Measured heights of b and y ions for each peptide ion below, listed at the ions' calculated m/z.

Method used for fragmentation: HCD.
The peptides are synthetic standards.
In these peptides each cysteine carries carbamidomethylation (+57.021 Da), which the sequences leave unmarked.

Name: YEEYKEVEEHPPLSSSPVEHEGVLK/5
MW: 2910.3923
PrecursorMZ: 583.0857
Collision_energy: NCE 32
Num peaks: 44
147.113 56 y1+
228.134 3 y6+++
260.197 20 y2+
293.113 46 b2+
336.522 5 y9+++
341.698 22 y6++
406.219 9 y7++
416.287 17 y4+
422.156 16 b3+
455.753 4 y8++
478.546 2 b11+++
493.600 14 y14+++
504.280 64 y9++
525.951 100 y15+++
545.329 23 y5+
547.796 13 y10++
548.591 3 b13+++
571.637 3 y16+++
591.312 10 y11++
614.651 3 y17+++
634.828 17 y12++
657.665 6 y18+++
668.788 16 b10++
682.388 42 y6+
690.688 9 y19+++
691.370 14 y13++
733.702 8 y20+++
739.896 27 y14++
776.401 9 y21+++
788.422 49 y15++
811.431 44 y7+
822.383 7 b13++
851.719 3 b22+++
910.499 12 y8+
921.473 5 y17++
941.425 3 b7+
1001.457 3 b17++
1007.552 20 y9+
1035.529 4 y19++
1094.584 3 y10+
1181.616 3 y11+
1199.510 5 b9+
1268.648 4 y12+
1336.569 5 b10+

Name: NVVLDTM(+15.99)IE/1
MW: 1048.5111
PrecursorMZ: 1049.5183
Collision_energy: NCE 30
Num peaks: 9
214.119 82 b2+
313.187 100 b3+
408.180 19 y3+
426.271 17 b4+
509.228 14 y4+
541.298 7 b5+
642.346 26 b6+
737.339 5 y6+
789.381 11 b7+

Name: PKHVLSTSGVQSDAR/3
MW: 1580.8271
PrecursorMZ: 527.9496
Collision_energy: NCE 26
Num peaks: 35
175.119 4 y1+
226.155 5 b2+
246.156 38 y2+
288.187 4 b5++
288.640 16 y5++
331.703 2 b6++
338.175 5 y6++
361.183 9 y3+
363.214 1 b3+
366.685 3 y7++
382.227 13 b7++
410.201 7 y8++
425.743 14 b8++
448.215 43 y4+
454.253 19 b9++
460.725 3 y9++
462.282 7 b4+
503.788 53 b10++
560.783 4 y11++
567.817 24 b11++
575.366 9 b5+
576.274 100 y5+
611.333 3 b12++
662.398 5 b6+
668.846 17 b13++
675.342 10 y6+
678.847 7 y13++
732.363 29 y7+
742.894 3 y14++
763.446 7 b7+
819.396 16 y8+
850.478 5 b8+
907.500 15 b9+
920.443 4 y9+
1006.568 11 b10+

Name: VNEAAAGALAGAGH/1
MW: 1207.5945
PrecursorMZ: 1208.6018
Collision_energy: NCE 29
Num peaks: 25
156.077 21 y1+
213.098 22 y2+
214.119 3 b2+
284.135 15 y3+
341.157 66 y4+
343.161 8 b3+
412.194 100 y5+
414.198 9 b4+
485.235 14 b5+
525.278 77 y6+
556.273 14 b6+
596.315 28 y7+
613.294 17 b7+
653.337 93 y8+
684.331 63 b8+
724.374 59 y9+
795.411 39 y10+
797.415 45 b9+
866.448 24 y11+
868.452 33 b10+
925.474 21 b11+
995.490 15 y12+
996.511 20 b12+
1053.532 19 b13+
1109.533 8 y13+

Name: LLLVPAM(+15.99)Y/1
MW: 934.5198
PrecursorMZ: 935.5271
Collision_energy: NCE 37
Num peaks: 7
182.081 2 y1+
227.175 100 b2+
329.117 45 y2+
340.259 20 b3+
400.154 14 y3+
497.206 30 y4+
596.275 2 y5+

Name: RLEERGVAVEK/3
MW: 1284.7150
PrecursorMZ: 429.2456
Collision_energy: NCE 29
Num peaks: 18
147.113 39 y1+
270.192 2 b2+
276.155 7 y2+
342.693 5 b5++
371.204 1 b6++
375.224 2 y3+
379.730 3 y7++
399.235 16 b3+
420.738 7 b7++
444.251 24 y8++
446.261 4 y4+
456.257 48 b8++
505.791 63 b9++
528.278 3 b4+
565.314 2 y10++
570.312 100 b10++
602.351 2 y6+
741.400 2 b6+

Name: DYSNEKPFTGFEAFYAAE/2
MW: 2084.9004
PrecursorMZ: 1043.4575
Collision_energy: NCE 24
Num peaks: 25
148.060 22 y1+
219.098 35 y2+
290.135 20 y3+
366.130 6 b3+
453.198 47 y4+
600.266 12 y5+
609.215 29 b5+
643.788 7 b11++
671.304 7 y6+
708.309 38 b12++
737.310 18 b6+
743.828 100 b13++
800.346 10 y7+
803.875 8 y14++
817.362 59 b14++
860.896 11 y15++
898.894 56 b15++
934.412 65 b16++
969.931 23 b17++
981.431 16 b8+
1082.479 9 b9+
1286.569 8 b11+
1349.605 8 y12+
1415.611 13 b12+
1486.649 16 b13+